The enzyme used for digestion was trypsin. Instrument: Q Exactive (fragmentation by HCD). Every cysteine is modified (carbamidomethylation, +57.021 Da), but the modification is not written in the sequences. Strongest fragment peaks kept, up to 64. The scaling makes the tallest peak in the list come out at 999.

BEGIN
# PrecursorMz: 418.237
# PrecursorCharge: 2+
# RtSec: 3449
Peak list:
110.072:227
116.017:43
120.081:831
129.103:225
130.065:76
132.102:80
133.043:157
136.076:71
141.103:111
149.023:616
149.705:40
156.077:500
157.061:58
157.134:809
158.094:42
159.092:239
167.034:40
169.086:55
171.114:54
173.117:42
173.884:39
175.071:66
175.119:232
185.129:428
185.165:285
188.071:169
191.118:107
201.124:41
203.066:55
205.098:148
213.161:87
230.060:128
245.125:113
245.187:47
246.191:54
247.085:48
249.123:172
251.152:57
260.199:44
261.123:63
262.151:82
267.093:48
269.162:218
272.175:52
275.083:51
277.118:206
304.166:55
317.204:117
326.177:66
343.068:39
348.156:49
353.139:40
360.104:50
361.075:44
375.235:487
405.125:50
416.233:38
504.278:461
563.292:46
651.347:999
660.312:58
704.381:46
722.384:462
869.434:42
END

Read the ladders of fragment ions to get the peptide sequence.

The precursor has m/z 418.237 and charge 2+, which gives a neutral mass of 834.459 Da.

y series, read from the C-terminus, starting from water plus a proton (19.018):
y1 175.119: +156.101 = R
y2 262.151: +87.032 = S
y3 375.235: +113.084 = L/I
y4 504.278: +129.043 = E
y5 651.347: +147.069 = F
y6 722.384: +71.037 = A
The gap from the last y ion to the whole peptide (MH+) is 113.08, which corresponds to L/I

The sequence assigned to this spectrum is LAFEISR, and its computed mass is 834.460 Da. Telling L from I takes more than these masses.

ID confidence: almost certain, 99%
Labelled peaks: y1 175.119; y2 262.151; y3 375.235; y4 504.278; y5 651.347; y5^2 326.177; y6 722.384; b2 185.129; y1-NH3 158.094; y2-NH3 245.125; a2 157.134; int IS 201.124; int FE-CO 249.123; int FE 277.118; int AFE 348.156; imm F 120.081